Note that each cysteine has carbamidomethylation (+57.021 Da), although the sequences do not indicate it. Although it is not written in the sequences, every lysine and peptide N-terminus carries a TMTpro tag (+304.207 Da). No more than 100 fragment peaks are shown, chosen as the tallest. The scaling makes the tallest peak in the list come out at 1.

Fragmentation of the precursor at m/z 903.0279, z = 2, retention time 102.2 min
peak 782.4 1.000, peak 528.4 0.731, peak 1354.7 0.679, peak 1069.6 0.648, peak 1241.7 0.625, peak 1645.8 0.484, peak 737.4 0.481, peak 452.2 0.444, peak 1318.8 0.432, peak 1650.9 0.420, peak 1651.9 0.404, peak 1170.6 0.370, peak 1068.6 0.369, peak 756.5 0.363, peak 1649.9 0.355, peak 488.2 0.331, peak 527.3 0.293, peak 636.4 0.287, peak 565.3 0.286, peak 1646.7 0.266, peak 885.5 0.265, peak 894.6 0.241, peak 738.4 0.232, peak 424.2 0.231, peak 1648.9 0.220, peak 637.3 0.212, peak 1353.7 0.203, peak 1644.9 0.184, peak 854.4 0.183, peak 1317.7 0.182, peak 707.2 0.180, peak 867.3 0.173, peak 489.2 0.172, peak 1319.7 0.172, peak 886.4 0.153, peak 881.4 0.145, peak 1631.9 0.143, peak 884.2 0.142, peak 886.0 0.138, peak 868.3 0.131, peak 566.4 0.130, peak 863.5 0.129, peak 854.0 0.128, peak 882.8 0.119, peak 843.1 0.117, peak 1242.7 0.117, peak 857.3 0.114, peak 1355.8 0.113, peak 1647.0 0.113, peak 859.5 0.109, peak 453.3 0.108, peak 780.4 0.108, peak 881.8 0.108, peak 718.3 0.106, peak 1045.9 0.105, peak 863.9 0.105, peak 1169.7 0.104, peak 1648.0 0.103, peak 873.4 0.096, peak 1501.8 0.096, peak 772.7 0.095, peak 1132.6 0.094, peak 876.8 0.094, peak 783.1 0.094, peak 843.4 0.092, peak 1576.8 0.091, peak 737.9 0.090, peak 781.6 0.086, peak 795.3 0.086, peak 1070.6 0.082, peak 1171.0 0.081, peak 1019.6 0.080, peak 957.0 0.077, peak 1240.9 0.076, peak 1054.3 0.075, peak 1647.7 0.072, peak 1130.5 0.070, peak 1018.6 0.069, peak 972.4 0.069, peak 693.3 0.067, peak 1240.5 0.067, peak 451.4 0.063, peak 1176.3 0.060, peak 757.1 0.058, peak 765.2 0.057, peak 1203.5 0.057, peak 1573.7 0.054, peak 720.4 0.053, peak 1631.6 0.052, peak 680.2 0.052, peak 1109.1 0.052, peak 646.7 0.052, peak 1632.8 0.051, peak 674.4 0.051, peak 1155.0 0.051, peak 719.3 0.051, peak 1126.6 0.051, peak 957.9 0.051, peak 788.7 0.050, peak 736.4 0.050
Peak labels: 488.2 y4 | 674.4 y6 +AD | 1068.6 y10 | 1169.7 y11 +T | 1240.5 y12 +A | 1353.7 y13 +I | 452.2 b1 +F | 565.3 b2 +I | 636.4 b3 +A | 737.4 b4 +T | 1018.6 b7 +PAL | 1317.7 b10 +LAD | 1501.8 b12 +LA | 720.4 b4-NH3 | 424.2 a1 | 453.3 b1 iso1 | 566.4 b2 iso1
Sequence: FIATPALLADLAER
How sure: 0.99
Chemical formula: C77[13C]7H138N18[15N]2O23 | Protein's organism: Streptomyces formicae | Measured neutral mass: 1804.041 Da | Stretches of unproven order: P5-L7, A9-D10, L11-A12, E13-R14

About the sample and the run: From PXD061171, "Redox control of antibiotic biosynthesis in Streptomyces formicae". Sample from Streptomyces formicae. The sample: material: whole-cell biomass; medium: SFM agar; time: 5 days growth. The enzyme used for digestion was trypsin. Instrument and fragmentation method: Orbitrap Eclipse, CID. Fragment masses are of low resolution, good to about 0.5 m/z.